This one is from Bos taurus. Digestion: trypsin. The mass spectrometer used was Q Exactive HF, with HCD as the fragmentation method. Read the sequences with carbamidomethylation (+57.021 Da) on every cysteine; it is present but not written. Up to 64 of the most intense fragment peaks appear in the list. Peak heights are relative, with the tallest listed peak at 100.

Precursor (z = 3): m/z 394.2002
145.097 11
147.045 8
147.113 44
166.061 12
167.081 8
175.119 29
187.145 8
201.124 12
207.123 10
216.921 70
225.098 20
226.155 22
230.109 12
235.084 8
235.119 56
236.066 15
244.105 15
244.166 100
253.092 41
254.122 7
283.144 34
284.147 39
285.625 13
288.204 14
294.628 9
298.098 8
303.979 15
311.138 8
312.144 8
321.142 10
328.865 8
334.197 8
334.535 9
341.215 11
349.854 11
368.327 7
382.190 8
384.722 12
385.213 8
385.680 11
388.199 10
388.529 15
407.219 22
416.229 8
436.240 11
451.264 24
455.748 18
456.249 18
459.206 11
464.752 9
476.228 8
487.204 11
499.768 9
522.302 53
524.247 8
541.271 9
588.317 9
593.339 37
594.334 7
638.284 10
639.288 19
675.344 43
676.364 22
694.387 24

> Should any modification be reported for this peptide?
Nope.

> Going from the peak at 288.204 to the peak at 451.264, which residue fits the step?
The two peaks differ by 163.060; this matches tyrosine (Y), residue mass 163.063.

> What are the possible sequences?
#1 DHPHTAAYLR (prob. 0.99)

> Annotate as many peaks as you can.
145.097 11 unknown
147.045 8 unknown
147.113 44 unknown
166.061 12 unknown
167.081 8 unknown
175.119 29 y1
187.145 8 unknown
201.124 12 unknown
207.123 10 unknown
216.921 70 unknown
225.098 20 a2
226.155 22 unknown
230.109 12 unknown
235.084 8 b2-H2O
235.119 56 unknown
236.066 15 unknown
244.105 15 b4++
244.166 100 unknown
253.092 41 b2
254.122 7 unknown
283.144 34 unknown
284.147 39 unknown
285.625 13 b5-H2O++
288.204 14 y2
294.628 9 b5++
298.098 8 unknown
303.979 15 unknown
311.138 8 unknown
312.144 8 unknown
321.142 10 b6-H2O++
328.865 8 unknown
334.197 8 unknown
334.535 9 unknown
341.215 11 unknown
349.854 11 unknown
368.327 7 unknown
382.190 8 unknown
384.722 12 unknown
385.213 8 unknown
385.680 11 unknown
388.199 10 precursor-H2O+++
388.529 15 unknown
407.219 22 y7-H2O++
416.229 8 y7++
436.240 11 unknown
451.264 24 y3
455.748 18 y8-H2O++
456.249 18 y8-H2O++ isotope
459.206 11 a4
464.752 9 y8++
476.228 8 unknown
487.204 11 b4
499.768 9 unknown
522.302 53 y4
524.247 8 unknown
541.271 9 unknown
588.317 9 unknown
593.339 37 y5
594.334 7 unknown
638.284 10 unknown
639.288 19 unknown
675.344 43 unknown
676.364 22 unknown
694.387 24 y6

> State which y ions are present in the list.
y1, y2, y3, y4, y5, y6, y7 and y8.

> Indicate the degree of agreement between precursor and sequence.
The mass error is +0.2 ppm, as the calculated m/z is 394.2001.

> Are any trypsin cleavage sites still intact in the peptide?
No missed cleavages.

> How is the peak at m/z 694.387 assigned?
The signal at m/z 694.387 corresponds to y6, namely the last 6 residues (TAAYLR), charge 1+.